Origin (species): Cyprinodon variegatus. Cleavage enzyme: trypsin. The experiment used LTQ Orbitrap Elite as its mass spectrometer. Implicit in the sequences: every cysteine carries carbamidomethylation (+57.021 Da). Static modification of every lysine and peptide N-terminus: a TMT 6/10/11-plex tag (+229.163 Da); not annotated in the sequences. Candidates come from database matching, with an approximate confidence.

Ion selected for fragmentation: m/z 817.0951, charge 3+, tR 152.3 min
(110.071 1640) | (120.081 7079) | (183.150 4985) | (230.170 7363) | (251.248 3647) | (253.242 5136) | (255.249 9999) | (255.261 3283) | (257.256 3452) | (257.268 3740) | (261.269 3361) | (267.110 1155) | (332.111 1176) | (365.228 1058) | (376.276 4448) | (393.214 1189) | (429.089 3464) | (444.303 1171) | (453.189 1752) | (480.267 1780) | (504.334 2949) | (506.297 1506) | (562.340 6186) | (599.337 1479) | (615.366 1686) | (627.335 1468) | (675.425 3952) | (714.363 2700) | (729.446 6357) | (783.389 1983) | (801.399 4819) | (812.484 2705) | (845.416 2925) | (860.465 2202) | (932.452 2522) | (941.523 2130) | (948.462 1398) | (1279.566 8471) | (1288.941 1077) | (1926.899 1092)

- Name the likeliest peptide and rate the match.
  SYFSSFTDDIISQPQQK
How sure: 99%
Not ruled out: none

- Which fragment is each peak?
  imm F at 120.081; whole tag at 230.170; TDD internal at 332.111; y4++ at 365.228; y1 at 376.276; b2 at 480.267; y2 at 504.334; a3 at 599.337; y3-NH3 at 615.366; b3 at 627.335; b4 at 714.363; y4 at 729.446; b5-H2O at 783.389; b5 at 801.399; b6 at 948.462; b9 at 1279.566

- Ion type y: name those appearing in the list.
  y1, y2 and y4.